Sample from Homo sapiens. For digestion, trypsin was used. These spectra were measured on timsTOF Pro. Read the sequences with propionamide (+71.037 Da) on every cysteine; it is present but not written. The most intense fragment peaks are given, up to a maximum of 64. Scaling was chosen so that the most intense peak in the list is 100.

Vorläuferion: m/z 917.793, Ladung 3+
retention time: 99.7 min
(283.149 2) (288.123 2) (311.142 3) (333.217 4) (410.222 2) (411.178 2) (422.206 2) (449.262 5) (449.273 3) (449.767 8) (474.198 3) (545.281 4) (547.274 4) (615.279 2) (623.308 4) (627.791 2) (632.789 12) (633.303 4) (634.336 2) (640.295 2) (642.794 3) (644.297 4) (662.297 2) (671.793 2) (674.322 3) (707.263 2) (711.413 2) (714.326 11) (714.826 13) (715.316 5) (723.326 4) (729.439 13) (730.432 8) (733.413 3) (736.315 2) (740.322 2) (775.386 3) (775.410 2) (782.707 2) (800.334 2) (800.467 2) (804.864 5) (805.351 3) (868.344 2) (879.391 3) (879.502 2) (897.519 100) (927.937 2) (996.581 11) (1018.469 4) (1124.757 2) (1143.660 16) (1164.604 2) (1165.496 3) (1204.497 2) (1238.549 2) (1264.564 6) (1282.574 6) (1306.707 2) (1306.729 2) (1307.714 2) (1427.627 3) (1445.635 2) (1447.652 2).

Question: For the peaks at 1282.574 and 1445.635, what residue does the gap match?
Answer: Subtraction gives 163.061, which matches the residue mass of tyrosine (Y) (163.063).

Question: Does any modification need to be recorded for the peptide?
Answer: Negative.

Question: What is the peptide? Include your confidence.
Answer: VTSASTDLQDYTYYFVPAPWLSVK 99%

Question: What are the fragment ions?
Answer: 311.142 internal-YF; 333.217 y3; 449.262 y8^2+; 547.274 b6; 644.297 b7-H2O; 662.297 b7; 711.413 y6-H2O; 729.439 y6; 775.386 b8; 800.467 y7; 879.502 y8-H2O; 897.519 y8; 996.581 y9; 1018.469 b10; 1143.660 y10; 1264.564 b12-H2O; 1282.574 b12; 1306.729 y11; 1427.627 b13-H2O; 1445.635 b13

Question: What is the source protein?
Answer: AP-2 complex subunit alpha-2 (AP2A2, O94973), residues 237 to 260.

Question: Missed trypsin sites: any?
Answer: The peptide contains none.

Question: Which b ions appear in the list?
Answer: b6, b7, b8, b10, b12 and b13.